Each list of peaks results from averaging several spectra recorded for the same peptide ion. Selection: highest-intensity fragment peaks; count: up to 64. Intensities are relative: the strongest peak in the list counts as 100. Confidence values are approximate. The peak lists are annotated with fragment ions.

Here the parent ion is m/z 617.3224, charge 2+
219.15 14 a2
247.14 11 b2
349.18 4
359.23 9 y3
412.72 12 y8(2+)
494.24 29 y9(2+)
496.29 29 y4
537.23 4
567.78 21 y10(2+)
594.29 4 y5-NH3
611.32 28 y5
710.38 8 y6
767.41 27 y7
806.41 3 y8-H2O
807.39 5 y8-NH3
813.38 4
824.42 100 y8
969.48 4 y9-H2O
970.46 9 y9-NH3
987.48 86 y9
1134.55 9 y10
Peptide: VFYGGVDHALR
Conf.: confident, 99%
Modified residues: none
Monoisotopic mass: 1232.6302 Da
Matched intensity: 97%
Order not fixed by the main ion series: A9-R11

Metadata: Organism: Zea mays. Fragmentation | CID.